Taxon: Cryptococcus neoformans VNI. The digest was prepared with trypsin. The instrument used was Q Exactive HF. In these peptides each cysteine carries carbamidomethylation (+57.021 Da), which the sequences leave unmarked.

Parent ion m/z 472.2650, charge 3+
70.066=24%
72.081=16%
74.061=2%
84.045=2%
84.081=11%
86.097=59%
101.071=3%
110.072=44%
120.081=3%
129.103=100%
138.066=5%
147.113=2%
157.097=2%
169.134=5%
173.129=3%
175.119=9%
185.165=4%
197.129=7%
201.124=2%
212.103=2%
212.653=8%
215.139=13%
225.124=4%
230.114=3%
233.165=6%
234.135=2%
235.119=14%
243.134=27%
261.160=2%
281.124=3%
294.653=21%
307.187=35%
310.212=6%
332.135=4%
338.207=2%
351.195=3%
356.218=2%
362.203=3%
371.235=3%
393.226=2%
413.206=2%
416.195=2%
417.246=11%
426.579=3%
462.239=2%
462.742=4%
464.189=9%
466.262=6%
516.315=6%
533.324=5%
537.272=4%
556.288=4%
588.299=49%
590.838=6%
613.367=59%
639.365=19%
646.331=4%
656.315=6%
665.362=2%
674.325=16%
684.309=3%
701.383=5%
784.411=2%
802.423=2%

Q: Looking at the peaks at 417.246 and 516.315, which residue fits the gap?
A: Spacing 99.069 -> valine (V), residue mass 99.068.

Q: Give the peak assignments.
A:
- 86.10: Imm-L/I
- 613.37: y5
- 110.07: Imm-H
- 307.19: y5^2
- 243.13: internal LE
- 70.07: Imm-P
- 639.37: y12^2
- 72.08: Imm-V
- 674.33: b7
- 235.12: b2
- 215.14: internal LE-CO
- 417.25: y3
- 84.08: Imm-K-NH3
- 464.19: b5
- 175.12: y1
- 197.13: internal PV
- 656.32: b7-H2O
- 516.32: y4
- 466.26: precursor-H2O^3
- 310.21: internal PVL
- 590.84: y11^2
- 533.32: y10^2
- 169.13: internal PV-CO
- 225.12: internal LE-H2O
- 646.33: a7
- 332.14: b3-H2O
- 281.12: b6^2
- 371.24: y6^2
- 426.58: y12^3
- 784.41: b8-H2O
- 84.05: Imm-E-H2O
- 802.42: b8
- 212.10: internal GGP

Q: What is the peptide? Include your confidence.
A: HPDGGPLKPVLER (99%)